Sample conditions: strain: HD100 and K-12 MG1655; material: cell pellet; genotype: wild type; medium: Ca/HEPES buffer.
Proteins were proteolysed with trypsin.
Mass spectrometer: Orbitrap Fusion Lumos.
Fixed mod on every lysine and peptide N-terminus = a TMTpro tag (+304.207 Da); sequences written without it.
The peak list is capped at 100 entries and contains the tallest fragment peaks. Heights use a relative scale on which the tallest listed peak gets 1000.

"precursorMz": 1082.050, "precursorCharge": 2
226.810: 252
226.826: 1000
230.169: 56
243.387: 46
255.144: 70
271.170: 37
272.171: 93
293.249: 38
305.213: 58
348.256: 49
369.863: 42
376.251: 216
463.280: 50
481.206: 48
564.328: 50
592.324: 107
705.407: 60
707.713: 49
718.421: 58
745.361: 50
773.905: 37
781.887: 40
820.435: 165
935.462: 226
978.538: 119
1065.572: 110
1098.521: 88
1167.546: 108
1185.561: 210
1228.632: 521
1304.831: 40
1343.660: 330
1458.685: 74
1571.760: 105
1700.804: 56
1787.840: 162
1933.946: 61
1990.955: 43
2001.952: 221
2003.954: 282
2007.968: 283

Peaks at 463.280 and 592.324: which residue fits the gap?
Observed difference: 129.044. Matching residue: glutamate (E). Residue mass: 129.043.

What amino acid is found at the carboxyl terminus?
Arginine (R)

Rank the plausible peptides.
#1 ASELDDYSPYGYLLPR (very strong)

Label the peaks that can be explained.
255.14 y2-NH3 | 272.17 y2 | 305.21 whole tag | 348.26 a1 | 376.25 b1 | 463.28 b2 | 481.21 internal PYGY | 564.33 a3 | 592.32 b3 | 705.41 b4 | 718.42 y6 | 820.44 b5 | 935.46 b6 | 978.54 y8 | 1065.57 y9 | 1098.52 b7 | 1167.55 b8-H2O | 1185.56 b8 | 1228.63 y10 | 1343.66 y11 | 1458.69 y12 | 1571.76 y13 | 1700.80 y14 | 1787.84 y15

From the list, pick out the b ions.
b1, b2, b3, b4, b5, b6, b7 and b8.

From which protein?
TolB protein (Bd0632, Q6MQ52), residues 629 to 644.